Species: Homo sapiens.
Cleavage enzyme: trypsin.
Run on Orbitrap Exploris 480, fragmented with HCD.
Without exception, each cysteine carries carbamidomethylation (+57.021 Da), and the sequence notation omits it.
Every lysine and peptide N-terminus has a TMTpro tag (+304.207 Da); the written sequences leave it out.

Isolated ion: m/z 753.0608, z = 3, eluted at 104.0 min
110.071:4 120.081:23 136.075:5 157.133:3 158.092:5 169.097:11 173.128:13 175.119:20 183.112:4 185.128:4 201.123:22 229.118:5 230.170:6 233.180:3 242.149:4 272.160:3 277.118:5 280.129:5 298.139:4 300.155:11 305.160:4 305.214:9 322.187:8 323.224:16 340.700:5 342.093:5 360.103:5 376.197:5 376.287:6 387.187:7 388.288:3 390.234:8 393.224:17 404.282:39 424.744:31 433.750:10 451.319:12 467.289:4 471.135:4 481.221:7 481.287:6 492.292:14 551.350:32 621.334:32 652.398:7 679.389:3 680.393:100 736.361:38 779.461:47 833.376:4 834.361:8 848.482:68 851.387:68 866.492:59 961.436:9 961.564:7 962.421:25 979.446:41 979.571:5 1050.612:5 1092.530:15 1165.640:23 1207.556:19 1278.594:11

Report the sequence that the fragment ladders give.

Precursor neutral mass is 2256.161 Da (m/z 753.0608, charge state 3+).

y series (read from the C-terminus; start 19.018, water plus a proton):
y1 175.119: +156.101 = R
y2 322.187: +147.068 = F
y3 393.224: +71.037 = A
y4 492.292: +99.068 = V
y5 621.334: +129.042 = E
y6 736.361: +115.027 = D
y7 851.387: +115.026 = tentatively D
y8 979.446: +128.059 = Q
y9 1092.530: +113.084 = L/I
y10 1207.556: +115.026 = D
y11 1278.594: +71.038 = A
The gap from the last y ion to the whole peptide (MH+) is 978.57, which corresponds to a gap that this step does not resolve

We read the b series from the N-terminus, starting from a proton (1.007):
b1 404.282: +403.275 = V with the terminal +304.21
b2 551.350: +147.068 = F
b3 680.393: +129.043 = E
b4 779.461: +99.068 = V
b5 866.492: +87.031 = S
b6 979.571: +113.079 = L/I
b7 1050.612: +71.041 = A
b8 1165.640: +115.028 = D

Reading, N- to C-terminus: VFEVSLADLQ{115.026}DEVAFR (unresolved stretches are given as masses). L is written for L/I.

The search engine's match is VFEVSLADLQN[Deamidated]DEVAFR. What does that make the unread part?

Gap 115.026 -> N[Deamidated] (115.027)
The whole peptide comes to 2256.160 Da, against 2256.161 measured.

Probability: 99%
Peak identities:
| m/z | ion |
|---|---|
| 120.081 | imm(F) |
| 157.133 | internal LA-CO |
| 158.092 | y1-NH3 |
| 173.128 | internal SL-CO |
| 175.119 | y1 |
| 183.112 | internal SL-H2O |
| 185.128 | internal LA |
| 201.123 | internal SL |
| 229.118 | internal EV |
| 242.149 | internal LQ |
| 272.160 | internal SLA |
| 277.118 | internal FE |
| 300.155 | internal LAD |
| 305.160 | y2-NH3 |
| 305.214 | tag ion |
| 322.187 | y2 |
| 342.093 | internal N[Deamidated]DE-H2O |
| 360.103 | internal N[Deamidated]DE |
| 376.197 | y3-NH3 |
| 376.287 | a1 |
| 387.187 | internal SLAD |
| 393.224 | y3 |
| 404.282 | b1 |
| 481.221 | y8-H2O^2 |
| 492.292 | y4 |
| 551.350 | b2 |
| 621.334 | y5 |
| 652.398 | a3 |
| 680.393 | b3 |
| 736.361 | y6 |
| 779.461 | b4 |
| 833.376 | y7-H2O |
| 834.361 | y7-NH3 |
| 848.482 | b5-H2O |
| 851.387 | y7 |
| 866.492 | b5 |
| 961.436 | y8-H2O |
| 961.564 | b6-H2O |
| 962.421 | y8-NH3 |
| 979.446 | y8 |
| 979.571 | b6 |
| 1050.612 | b7 |
| 1092.530 | y9 |
| 1165.640 | b8 |
| 1207.556 | y10 |
| 1278.594 | y11 |